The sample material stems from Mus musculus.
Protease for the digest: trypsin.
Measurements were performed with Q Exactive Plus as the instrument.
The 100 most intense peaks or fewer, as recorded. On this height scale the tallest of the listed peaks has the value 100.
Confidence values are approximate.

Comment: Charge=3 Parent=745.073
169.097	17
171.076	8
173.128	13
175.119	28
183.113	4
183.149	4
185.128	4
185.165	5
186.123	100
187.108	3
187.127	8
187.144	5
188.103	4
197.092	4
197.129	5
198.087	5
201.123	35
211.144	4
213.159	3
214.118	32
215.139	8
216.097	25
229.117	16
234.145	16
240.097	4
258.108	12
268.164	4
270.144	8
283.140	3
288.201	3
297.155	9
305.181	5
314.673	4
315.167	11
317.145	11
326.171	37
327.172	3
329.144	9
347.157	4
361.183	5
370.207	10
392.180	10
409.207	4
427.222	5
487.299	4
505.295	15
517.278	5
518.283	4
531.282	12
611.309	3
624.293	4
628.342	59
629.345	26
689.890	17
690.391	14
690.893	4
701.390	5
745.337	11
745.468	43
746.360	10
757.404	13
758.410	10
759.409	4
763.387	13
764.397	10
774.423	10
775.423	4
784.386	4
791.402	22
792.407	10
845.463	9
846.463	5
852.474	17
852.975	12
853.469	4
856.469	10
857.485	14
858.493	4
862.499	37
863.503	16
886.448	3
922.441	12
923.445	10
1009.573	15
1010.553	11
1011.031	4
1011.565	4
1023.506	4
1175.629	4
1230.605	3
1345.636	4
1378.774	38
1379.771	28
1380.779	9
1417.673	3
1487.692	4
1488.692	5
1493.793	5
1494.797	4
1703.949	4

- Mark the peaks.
  186.123: a_2, 187.127: a_2 M+1, 197.092: b_2-17, 201.123: y_4-17^2, 214.118: b_2, 234.145: y_2, 297.155: b_3-18, 305.181: y_3, 315.167: b_3, 317.145: int(TNT), 326.171: int(PID), 327.172: int(PID) M+1, 370.207: int(PSGK), 427.222: int(TPID), 505.295: y_5, 517.278: int(PSGKF), 689.890: y_13^2, 690.391: y_13^2 M+1, 690.893: y_13^2 M+2, 845.463: y_8-17, 846.463: y_8-17 M+1, 852.474: y_16^2, 852.975: y_16^2 M+1, 853.469: y_16^2 M+2, 862.499: y_8, 863.503: y_8 M+1, 1009.573: y_9, 1010.553: y_19^2, 1378.774: y_13, 1379.771: y_13 M+1, 1380.779: y_13 M+2, 1493.793: y_14, 1494.797: y_14 M+1, 1703.949: y_16

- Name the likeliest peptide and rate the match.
  NVTNTPIDPSGKFPFISLASK - probable

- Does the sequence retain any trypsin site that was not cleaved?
  The count is 1, after K12.

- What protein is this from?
  Signal-induced proliferation-associated 1-like protein 1 (Sipa1l1, Q8C0T5), residues 820 to 840.

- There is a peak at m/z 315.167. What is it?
  The annotation at m/z 315.167 is b_3, which stands for the first 3 residues (NVT), charge 1+.